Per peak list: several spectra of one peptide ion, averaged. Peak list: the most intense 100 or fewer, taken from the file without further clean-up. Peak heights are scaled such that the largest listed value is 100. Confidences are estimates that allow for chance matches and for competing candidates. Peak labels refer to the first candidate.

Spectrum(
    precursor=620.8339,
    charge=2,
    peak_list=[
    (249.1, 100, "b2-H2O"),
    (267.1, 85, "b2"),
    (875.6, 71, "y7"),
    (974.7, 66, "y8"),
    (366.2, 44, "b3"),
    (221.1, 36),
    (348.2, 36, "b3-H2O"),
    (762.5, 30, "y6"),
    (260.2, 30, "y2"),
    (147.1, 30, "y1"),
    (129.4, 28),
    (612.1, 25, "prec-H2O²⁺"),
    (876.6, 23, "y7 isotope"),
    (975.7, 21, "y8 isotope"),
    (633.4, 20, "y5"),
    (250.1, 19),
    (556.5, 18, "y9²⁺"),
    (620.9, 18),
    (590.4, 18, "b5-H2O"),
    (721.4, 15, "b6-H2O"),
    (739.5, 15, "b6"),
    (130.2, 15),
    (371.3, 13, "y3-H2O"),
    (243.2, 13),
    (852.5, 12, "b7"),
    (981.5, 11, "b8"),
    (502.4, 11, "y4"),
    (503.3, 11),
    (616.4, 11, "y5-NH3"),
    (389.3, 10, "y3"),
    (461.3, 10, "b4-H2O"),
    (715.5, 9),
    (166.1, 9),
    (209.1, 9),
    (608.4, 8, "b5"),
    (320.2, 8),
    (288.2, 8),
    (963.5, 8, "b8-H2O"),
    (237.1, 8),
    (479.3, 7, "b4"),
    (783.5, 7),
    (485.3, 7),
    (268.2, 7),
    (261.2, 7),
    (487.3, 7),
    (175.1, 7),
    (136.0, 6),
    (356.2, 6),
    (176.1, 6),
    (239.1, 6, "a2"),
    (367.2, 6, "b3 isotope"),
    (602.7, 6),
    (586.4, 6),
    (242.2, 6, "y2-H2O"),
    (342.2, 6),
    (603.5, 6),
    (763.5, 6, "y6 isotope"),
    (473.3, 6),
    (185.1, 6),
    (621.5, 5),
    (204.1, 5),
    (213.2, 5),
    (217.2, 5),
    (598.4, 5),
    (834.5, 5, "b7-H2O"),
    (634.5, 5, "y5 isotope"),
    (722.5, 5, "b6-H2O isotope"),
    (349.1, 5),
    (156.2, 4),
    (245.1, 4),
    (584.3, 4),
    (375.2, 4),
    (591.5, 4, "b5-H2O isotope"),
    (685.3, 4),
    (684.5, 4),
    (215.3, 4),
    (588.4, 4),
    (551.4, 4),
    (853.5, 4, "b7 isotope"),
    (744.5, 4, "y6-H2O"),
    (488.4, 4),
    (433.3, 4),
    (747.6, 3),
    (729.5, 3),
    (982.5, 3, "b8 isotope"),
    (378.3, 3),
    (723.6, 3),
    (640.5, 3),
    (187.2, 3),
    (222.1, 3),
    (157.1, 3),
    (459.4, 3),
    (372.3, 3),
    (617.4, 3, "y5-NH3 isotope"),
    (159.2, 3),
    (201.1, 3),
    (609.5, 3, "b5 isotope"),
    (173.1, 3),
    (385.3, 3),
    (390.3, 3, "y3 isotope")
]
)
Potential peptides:
1) EHVLEMLELK	99%
Elemental formula: C55H93N13O17S | Calculated mass: 1239.6533 Da | Explained intensity: 67%

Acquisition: Species: Zea mays. The fragmentation method was HCD. Fragment masses are of low resolution, good to about 0.5 m/z.